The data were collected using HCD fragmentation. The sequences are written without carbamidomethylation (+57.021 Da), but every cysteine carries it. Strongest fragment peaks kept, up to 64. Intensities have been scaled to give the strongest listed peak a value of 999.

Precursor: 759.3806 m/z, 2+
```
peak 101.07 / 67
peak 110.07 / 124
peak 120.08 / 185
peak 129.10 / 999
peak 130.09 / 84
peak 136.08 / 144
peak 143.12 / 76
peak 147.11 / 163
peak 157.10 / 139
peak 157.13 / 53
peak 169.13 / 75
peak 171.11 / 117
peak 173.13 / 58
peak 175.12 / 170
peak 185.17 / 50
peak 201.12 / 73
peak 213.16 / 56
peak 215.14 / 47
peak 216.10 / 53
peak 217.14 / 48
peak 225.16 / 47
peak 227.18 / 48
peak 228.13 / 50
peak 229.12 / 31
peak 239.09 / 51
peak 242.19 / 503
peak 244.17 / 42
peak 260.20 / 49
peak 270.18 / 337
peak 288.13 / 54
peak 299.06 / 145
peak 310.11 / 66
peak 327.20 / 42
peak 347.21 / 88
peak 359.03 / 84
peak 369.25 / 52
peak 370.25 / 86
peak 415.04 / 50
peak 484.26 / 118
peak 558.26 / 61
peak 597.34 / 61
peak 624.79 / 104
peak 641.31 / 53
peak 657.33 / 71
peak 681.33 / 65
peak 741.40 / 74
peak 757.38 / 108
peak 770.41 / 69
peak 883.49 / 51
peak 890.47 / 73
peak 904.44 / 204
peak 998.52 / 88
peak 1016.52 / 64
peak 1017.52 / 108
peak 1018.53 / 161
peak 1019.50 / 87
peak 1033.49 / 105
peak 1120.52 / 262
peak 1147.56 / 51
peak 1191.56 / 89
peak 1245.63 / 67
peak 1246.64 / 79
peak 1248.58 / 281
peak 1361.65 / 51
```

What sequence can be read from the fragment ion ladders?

Given a precursor m/z of 759.3806 and a charge of 2+, the neutral mass equals 1516.747 Da.

The y series is read from the C-terminus and starts from water plus a proton (19.018):
y1 175.12: +156.10 = R
y3 347.21: +172.09 = a gap consistent with A + T
y4 484.26: +137.05 = H
y5 597.34: +113.08 = L/I
y6 757.38: +160.04 = C(+57.02)
y7 904.44: +147.06 = F
y8 1033.49: +129.05 = E
y9 1120.52: +87.03 = S
y10 1191.56: +71.04 = A
y11 1248.58: +57.02 = G
y12 1361.65: +113.07 = L/I
Mass difference, last y ion to MH+: 156.10 = a gap consistent with R, or G + V

b-ion ladder, read starting at the N-terminus, from a single proton (1.007):
b 157.10: +156.09 = a gap consistent with R, or G + V
b 270.18: +113.08 = L/I
b 327.20: +57.02 = G

Putting the steps together: [156.09 Da]LGASEFCLH[172.09 Da]R. This is not a full sequence. Mass does not tell L from I, so L stands for either.

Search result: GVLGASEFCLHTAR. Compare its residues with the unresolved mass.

Gap 156.09 -> GV (156.090)
Gap 172.09 -> TA (172.085)
Total: 1516.746 Da calculated, 1516.747 Da from the precursor.

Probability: 99%
Interpreted peaks: 175.12 is y1 +R | 347.21 is y3 +TA | 484.26 is y4 +H | 597.34 is y5 +L | 757.38 is y6 +C | 904.44 is y7 +F | 1033.49 is y8 +E | 1120.52 is y9 +S | 1191.56 is y10 +A | 1248.58 is y11 +G | 624.79 is y11++ | 1361.65 is y12 +L | 681.33 is y12++ | 157.10 is b2 +GV | 270.18 is b3 +L | 327.20 is b4 +G | 129.10 is a2 | 242.19 is a3 | 143.12 is int(LG-CO) | 171.11 is int(LG) | 185.17 is int(VL-CO) | 213.16 is int(VL) | 216.10 is int(GAS) | 110.07 is immonium H | 120.08 is immonium F